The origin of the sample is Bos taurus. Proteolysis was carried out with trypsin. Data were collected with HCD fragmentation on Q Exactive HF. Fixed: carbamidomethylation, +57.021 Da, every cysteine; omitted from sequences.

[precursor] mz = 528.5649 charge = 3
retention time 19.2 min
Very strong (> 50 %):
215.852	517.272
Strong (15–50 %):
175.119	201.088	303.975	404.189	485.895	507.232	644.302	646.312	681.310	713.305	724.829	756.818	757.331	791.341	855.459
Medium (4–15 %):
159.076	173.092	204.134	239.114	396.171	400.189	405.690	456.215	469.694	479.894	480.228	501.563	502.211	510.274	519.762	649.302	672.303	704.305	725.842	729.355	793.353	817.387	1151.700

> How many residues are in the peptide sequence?
Number of residues: 13.

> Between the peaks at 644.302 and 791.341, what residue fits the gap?
The peaks are 147.039 apart, matching methionine (M) with oxidation with residue mass 147.035.

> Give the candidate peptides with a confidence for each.
ASERAEM[Oxidation]M[Oxidation]ELNDR
Conf.: firm, 99%

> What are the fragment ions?
y4	517.272
y3	404.189
y5	646.312
parent-CH4SO+++	507.232
y1	175.119
y12++	756.818
b6	644.302
y12-CH4SO++	724.829
y11-CH4SO++	681.310
b7	791.341
y11++	713.305
b2	159.076
b7++	396.171
y6	793.353
b8++	469.694
y11-H2O++	704.305
y6-CH4SO	729.355

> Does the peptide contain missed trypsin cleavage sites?
Total missed: 1 (after R4).

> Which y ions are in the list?
y1, y3, y4, y5, y6, y11 and y12.